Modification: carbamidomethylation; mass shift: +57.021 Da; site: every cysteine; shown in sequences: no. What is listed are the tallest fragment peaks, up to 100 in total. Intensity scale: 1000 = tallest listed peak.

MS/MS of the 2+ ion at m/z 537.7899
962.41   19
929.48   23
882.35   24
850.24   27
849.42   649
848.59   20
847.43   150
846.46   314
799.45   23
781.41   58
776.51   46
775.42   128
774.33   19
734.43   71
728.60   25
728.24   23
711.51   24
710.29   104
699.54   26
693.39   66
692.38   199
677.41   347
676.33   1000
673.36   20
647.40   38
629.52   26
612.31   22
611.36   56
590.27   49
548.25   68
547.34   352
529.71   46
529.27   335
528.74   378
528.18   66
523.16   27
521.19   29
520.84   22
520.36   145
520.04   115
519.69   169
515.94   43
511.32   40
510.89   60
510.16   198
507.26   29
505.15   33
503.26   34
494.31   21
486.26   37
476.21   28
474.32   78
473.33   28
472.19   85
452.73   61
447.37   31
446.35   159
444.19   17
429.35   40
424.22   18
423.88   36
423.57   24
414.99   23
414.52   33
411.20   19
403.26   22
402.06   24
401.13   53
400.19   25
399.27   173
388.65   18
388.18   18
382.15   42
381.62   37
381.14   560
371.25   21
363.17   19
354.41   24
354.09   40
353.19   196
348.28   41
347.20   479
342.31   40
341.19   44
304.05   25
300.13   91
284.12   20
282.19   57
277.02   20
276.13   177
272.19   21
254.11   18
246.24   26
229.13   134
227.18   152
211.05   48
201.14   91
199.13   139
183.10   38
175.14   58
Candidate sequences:
1. EVAVETVATR (99%)
Monoisotopic mass: 1073.5717 Da
Precursor error: -6.0 ppm
Backbone bonds with an ion: 8 of 9
From protein: IPT/TIG domain-containing protein (AB1Y20_017818, A0AB34JN64)
Species: Prymnesium parvum
Residues whose order the peaks leave open: E1-V2
Explained peaks: 175.14 (y(1)); 201.14 (a(2)); 211.05 (b(2)-18); 229.13 (b(2)); 272.19 (a(3)); 276.13 (y(2)); 282.19 (b(3)-18); 300.13 (b(3)); 347.20 (y(3)); 371.25 (a(4)); 381.14 (b(4)-18); 399.27 (b(4)); 400.19 (b(4) isotope); 446.35 (y(4)); 447.37 (y(4) isotope); 528.18 (b(5)); 528.74 (precursor-18^2+); 547.34 (y(5)); 548.25 (y(5) isotope); 611.36 (b(6)-18); 612.31 (b(6)-18 isotope); 676.33 (y(6)); 677.41 (y(6) isotope); 710.29 (b(7)-18); 775.42 (y(7)); 776.51 (y(7) isotope); 781.41 (b(8)-18); 799.45 (b(8)); 846.46 (y(8)); 847.43 (y(8) isotope)

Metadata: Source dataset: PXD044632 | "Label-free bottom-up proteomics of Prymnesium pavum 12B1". Sample from Prymnesium parvum. The sample: strain: 12B1; material: lyophilized cell pellet; extract: tryptic peptides (urea/SDS lysate). The digestion used trypsin. Instrument = Orbitrap Fusion; fragmentation = CID. Fragment m/z values are accurate only to about 0.5.